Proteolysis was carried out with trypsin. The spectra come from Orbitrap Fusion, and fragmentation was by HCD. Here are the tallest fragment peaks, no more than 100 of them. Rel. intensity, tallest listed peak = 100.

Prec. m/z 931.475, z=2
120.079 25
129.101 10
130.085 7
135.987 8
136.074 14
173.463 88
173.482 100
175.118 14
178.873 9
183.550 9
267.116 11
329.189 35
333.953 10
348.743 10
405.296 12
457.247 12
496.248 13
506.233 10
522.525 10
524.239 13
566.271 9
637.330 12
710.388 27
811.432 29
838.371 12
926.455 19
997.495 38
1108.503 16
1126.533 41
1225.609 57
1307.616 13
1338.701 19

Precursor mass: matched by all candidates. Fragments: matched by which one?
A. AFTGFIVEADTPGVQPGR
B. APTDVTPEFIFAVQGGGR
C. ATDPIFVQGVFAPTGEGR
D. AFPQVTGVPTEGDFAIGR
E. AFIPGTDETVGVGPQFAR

Best fit: A
The b and y ion matches total 11 for A, 1 for B, 1 for C, 1 for D and 1 for E.

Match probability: 0.99
Assigned peaks: 120.079 [imm. F] | 175.118 [y1] | 329.189 [y3] | 457.247 [y4] | 496.248 [a5] | 506.233 [b5-18] | 524.239 [b5] | 637.330 [b6] | 710.388 [y7] | 811.432 [y8] | 926.455 [y9] | 997.495 [y10] | 1126.533 [y11] | 1225.609 [y12] | 1338.701 [y13]